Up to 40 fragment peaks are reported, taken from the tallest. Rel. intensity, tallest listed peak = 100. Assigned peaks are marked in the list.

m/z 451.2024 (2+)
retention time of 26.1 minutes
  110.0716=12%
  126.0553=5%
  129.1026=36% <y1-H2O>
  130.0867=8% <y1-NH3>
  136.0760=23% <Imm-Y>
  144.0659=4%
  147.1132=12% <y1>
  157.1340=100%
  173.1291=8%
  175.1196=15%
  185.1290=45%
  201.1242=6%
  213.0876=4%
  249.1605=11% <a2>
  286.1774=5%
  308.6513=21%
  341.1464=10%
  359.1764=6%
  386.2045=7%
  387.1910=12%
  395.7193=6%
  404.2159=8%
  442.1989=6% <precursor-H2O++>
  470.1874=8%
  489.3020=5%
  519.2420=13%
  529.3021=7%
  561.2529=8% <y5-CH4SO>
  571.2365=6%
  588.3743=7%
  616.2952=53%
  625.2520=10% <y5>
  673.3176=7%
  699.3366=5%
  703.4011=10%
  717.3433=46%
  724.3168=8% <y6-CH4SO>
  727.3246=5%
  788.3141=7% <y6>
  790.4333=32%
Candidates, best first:
- LYDDM[Oxidation]TK, probable
Modifications: oxidation on M5 | Chemical formula: C38H60N8O15S | Calculated mass: 900.3899 Da | Error: +0.4 ppm | Share of listed intensity explained: 21% | Backbone bonds with an ion: 3 of 6 | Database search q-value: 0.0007 | From protein: 26S proteasome non-ATPase regulatory subunit 6 (101735567, A0A8R1WN58) | Residues: 65-71 | Taxon: Bombyx mori | Precursor neutral mass: 900.390 Da
Probably co-isolated: AITPDQEK (2+), giving b2 (185.1290), b3 (286.1774), y3 (404.2159), y4 (519.2420), y5 (616.2952), y6 (717.3433)

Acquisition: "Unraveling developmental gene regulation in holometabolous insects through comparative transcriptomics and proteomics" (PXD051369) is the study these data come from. Sample origin: Bombyx mori. Sample details: material: whole animal; time: pupa, day 3 post-pupation; stage: pupa. Proteolytic enzyme: trypsin. Peptides were fragmented with HCD and the spectra were recorded on Orbitrap Exploris 480.